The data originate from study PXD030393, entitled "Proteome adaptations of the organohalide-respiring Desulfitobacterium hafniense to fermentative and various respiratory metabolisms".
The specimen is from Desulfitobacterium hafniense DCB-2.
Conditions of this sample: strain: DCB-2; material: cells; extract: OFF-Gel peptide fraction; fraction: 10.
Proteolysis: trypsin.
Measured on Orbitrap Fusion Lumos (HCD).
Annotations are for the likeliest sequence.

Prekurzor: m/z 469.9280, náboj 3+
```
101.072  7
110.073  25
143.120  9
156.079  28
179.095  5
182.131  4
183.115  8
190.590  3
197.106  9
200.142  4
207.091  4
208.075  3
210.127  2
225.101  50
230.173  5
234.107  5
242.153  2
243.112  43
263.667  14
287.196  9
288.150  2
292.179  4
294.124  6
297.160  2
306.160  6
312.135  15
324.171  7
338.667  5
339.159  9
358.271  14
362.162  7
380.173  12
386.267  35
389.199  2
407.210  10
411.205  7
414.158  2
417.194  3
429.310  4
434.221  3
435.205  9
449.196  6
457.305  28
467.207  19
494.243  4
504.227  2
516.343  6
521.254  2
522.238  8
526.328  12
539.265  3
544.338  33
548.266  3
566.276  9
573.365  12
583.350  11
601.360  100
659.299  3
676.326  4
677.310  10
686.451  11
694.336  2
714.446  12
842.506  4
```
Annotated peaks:
| m/z | ion |
|---|---|
| 156.08 | y1 +H |
| 243.11 | y2 +S |
| 380.17 | y3 +H |
| 190.59 | y3++ |
| 467.21 | y4 +S |
| 234.11 | y4++ |
| 566.28 | y5 +V |
| 694.34 | y6 +Q |
| 287.20 | b1 +[TMT6plex]-G |
| 386.27 | b2 +V |
| 457.31 | b3 +A |
| 544.34 | b4 +S |
| 601.36 | b5 +G |
| 714.45 | b6 +I |
| 842.51 | b7 +Q |
| 225.10 | y2-H2O |
| 362.16 | y3-H2O |
| 449.20 | y4-H2O |
| 548.27 | y5-H2O |
| 676.33 | y6-H2O |
| 677.31 | y6-NH3 |
| 338.67 | y6-H2O++ |
| 339.16 | y6-NH3++ |
| 526.33 | b4-H2O |
| 583.35 | b5-H2O |
| 358.27 | a2 |
| 429.31 | a3 |
| 516.34 | a4 |
| 573.37 | a5 |
| 686.45 | a6 |
| 242.15 | int. IQ |
| 294.12 | int. SHS-H2O |
| 306.16 | int. VSH-H2O |
| 312.14 | int. SHS |
| 324.17 | int. VSH |
| 411.21 | int. VSHS |
| 101.07 | imm Q |
| 110.07 | imm H |
| 230.17 | whole tag |
Top candidate: [TMT6plex]-GVASGIQVSHSH
Confidence in the match: very high
Alternative assignments: none close
Molecular formula: C57[13C]4H99N18[15N]O19; Theoretical neutral mass: 1406.7469 Da; Intensity explained: 83%; Bonds covered: 11 of 11; Precursor neutral mass: 1406.762 Da; Termini: one end was not made by the enzyme; Order not fixed by the main ion series: none